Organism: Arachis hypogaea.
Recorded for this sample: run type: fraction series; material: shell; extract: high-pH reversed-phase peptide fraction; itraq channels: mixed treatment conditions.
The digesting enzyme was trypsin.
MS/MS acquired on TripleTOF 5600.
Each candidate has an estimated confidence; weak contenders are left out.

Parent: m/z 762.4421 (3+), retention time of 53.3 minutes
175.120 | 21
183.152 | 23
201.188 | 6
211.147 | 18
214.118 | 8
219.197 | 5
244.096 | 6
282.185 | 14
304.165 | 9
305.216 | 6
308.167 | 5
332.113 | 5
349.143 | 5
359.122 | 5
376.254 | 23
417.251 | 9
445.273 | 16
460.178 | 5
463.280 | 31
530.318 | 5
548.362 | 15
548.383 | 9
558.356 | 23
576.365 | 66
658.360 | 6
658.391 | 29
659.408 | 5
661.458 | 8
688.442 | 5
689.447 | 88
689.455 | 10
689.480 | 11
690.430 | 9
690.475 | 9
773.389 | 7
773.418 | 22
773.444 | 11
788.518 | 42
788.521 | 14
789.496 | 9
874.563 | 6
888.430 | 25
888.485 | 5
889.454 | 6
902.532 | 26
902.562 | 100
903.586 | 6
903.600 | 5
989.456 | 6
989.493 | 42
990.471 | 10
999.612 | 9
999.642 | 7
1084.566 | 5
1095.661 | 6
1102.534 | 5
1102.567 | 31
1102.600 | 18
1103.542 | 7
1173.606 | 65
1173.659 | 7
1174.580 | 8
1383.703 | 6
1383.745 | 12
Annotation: 902.562 = b6 | 689.447 = b4 | 576.365 = b3 | 1173.606 = y10 | 788.518 = b5 | 989.493 = y8 | 463.280 = b2 | 1102.567 = y9 | 658.391 = y5 | 888.430 = y7 | 376.254 = b1 | 558.356 = b3-18 | 773.418 = y6 | 175.120 = y1 | 445.273 = b2-18 | 548.362 = a3 | 1383.745 = y12 | 999.612 = b7 | 304.165 = y2 | 417.251 = y3 | 661.458 = a4 | 214.118 = internal VN | 874.563 = a6 | 1095.661 = b8-17 | 359.122 = internal DDQ | 1084.566 = y9-18
Peptide: [+304.2054]-ASLLVNPLALTDDQILER
ID confidence: 99%
Chemical formula: C94[13C]7H173N26[15N]O32
Calculated mass: 2284.2945 Da
Mass error: +4.4 ppm
Bond coverage: 16 of 17
Organism: Arachis hypogaea
Neutral mass: 2284.304 Da